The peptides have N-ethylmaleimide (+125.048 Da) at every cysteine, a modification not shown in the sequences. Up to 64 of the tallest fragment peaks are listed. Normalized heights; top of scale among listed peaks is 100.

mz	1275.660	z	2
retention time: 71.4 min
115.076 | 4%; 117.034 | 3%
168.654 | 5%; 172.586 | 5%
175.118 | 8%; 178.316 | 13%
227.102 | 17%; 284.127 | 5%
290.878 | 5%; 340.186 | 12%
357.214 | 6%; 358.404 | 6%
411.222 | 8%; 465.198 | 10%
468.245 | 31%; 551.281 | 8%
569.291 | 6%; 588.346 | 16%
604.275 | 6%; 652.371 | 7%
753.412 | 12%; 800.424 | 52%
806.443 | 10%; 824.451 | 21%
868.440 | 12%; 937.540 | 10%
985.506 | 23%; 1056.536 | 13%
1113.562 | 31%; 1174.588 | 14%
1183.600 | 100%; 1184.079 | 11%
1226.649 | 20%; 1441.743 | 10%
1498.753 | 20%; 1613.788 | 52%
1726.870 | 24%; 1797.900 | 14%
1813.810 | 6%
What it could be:
#1 AIPELQTALN[Deamidated]GSQLGAGQPDAQLTR | 99%
Elemental formula: C108H180N32O39 | Theoretical neutral mass: 2549.3085 Da
Peak labels:
115.076 | 4% = unassigned; 117.034 | 3% = unassigned
168.654 | 5% = unassigned; 172.586 | 5% = unassigned
175.118 | 8% = y1; 178.316 | 13% = unassigned
227.102 | 17% = int(PE); 284.127 | 5% = unassigned
290.878 | 5% = unassigned; 340.186 | 12% = int(IPE)
357.214 | 6% = unassigned; 358.404 | 6% = unassigned
411.222 | 8% = b4; 465.198 | 10% = unassigned
468.245 | 31% = int(PELQ); 551.281 | 8% = unassigned
569.291 | 6% = int(PELQT); 588.346 | 16% = y5
604.275 | 6% = unassigned; 652.371 | 7% = b6
753.412 | 12% = b7; 800.424 | 52% = y7
806.443 | 10% = b8-H2O; 824.451 | 21% = b8
868.440 | 12% = unassigned; 937.540 | 10% = b9
985.506 | 23% = y9; 1056.536 | 13% = y10
1113.562 | 31% = y11; 1174.588 | 14% = y23-H2O²⁺
1183.600 | 100% = y23²⁺; 1184.079 | 11% = unassigned
1226.649 | 20% = y12; 1441.743 | 10% = y14
1498.753 | 20% = y15; 1613.788 | 52% = y16
1726.870 | 24% = y17; 1797.900 | 14% = y18
1813.810 | 6% = unassigned

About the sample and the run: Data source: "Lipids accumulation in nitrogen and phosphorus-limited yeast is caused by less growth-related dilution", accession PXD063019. Organisms in this study: Yarrowia lipolytica and Rhodotorula toruloides. The sample: strain: IFO0880; material: cells; method: label-free data-dependent acquisition, Orbitrap Fusion Lumos. The enzyme used for digestion was trypsin. The fragments were produced by HCD.